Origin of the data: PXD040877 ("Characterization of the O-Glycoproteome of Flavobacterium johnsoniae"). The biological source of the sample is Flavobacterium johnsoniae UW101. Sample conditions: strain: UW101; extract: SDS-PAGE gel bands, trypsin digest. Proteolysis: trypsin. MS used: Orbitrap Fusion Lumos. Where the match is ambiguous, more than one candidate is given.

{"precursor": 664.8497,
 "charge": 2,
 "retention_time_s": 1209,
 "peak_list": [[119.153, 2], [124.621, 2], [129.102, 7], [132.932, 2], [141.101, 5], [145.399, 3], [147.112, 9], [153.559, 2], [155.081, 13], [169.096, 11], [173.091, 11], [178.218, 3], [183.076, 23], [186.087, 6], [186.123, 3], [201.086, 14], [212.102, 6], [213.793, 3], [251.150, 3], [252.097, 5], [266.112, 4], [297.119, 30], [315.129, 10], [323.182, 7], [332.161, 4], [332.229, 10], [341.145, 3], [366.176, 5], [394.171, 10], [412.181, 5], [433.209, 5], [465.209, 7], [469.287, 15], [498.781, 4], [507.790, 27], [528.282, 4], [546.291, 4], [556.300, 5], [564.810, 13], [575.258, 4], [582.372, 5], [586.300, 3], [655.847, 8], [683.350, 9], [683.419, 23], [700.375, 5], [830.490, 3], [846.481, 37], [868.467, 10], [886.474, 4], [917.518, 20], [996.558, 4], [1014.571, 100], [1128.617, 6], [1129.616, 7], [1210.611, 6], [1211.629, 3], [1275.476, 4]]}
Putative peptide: EANPAYTIHGKK
Assignment confidence: 0.99
Modifications: none | Mass error: -2.7 ppm | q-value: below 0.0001 | Observed mass: 1327.685 Da | Order taken from the database: E1-A2, G10-K11
Peaks accounted for:
  1014.57 y9
  846.48 y7
  297.12 b3-18
  507.79 y9^2
  683.42 y6
  183.08 b2-18
  917.52 y8
  469.29 y4
  201.09 b2
  564.81 y10^2
  173.09 a2
  169.10 int(PA)
  315.13 b3
  332.23 y3
  394.17 b4-18
  147.11 y1
  683.35 int(PAYTIH)
  655.85 p-18^2
  1129.62 y10 M+1
  323.18 int(HGK)
  129.10 y1-18
  465.21 b5-18
  186.09 int(AN)
  212.10 int(NP)
  1128.62 y10
  556.30 y10-17^2
  412.18 b4
  433.21 int(PAYT)
  582.37 y5
  141.10 int(PA-28)
  546.29 int(PAYTI)
  996.56 y9-18
  498.78 y9-18^2
  332.16 int(PAY)
  186.12 int(GK)
  251.15 int(IH)